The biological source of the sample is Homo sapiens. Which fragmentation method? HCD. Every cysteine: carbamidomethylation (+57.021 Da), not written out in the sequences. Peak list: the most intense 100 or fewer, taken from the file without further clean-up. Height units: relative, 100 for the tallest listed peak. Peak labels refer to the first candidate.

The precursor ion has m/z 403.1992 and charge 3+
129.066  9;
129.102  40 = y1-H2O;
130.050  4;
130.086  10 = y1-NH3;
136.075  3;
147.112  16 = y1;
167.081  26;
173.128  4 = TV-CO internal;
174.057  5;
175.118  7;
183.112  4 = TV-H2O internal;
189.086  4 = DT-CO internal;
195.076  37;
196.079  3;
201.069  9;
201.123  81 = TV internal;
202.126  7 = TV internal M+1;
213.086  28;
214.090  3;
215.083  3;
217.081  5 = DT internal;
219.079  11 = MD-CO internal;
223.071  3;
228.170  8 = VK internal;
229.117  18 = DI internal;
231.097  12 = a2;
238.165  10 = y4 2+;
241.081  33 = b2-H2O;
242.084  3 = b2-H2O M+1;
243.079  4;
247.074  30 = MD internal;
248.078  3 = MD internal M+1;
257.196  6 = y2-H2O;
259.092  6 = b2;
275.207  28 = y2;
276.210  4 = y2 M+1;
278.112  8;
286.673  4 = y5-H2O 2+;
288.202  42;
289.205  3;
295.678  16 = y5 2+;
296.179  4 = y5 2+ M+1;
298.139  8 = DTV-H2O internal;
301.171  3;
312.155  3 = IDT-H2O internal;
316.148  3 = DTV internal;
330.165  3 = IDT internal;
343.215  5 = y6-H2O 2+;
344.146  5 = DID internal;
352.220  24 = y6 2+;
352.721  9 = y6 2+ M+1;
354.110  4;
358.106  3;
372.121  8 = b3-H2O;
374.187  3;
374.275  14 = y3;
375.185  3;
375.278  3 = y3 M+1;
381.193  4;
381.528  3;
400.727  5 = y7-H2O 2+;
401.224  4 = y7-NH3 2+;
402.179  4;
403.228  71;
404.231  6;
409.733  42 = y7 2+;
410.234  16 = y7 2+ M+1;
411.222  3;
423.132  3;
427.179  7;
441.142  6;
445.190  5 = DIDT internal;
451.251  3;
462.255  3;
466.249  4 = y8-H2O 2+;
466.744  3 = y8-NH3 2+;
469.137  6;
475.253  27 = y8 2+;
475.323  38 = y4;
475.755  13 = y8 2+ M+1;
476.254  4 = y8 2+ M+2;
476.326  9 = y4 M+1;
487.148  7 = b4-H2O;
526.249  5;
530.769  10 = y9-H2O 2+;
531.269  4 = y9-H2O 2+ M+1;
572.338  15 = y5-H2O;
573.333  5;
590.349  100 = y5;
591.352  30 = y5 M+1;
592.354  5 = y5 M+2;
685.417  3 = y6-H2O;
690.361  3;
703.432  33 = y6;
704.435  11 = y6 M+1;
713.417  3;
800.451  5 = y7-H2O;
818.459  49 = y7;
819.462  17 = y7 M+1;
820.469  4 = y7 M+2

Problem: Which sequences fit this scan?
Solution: EEMDIDTVKK [very high]

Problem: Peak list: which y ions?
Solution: y1, y2, y3, y4, y5, y6, y7 and y8.

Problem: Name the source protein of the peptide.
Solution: Snurportin-1 (SNUPN, O95149), residues 84 to 93.

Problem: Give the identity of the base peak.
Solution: Peak at m/z 590.349, assigned y5: the last 5 residues (DTVKK), charge 1+.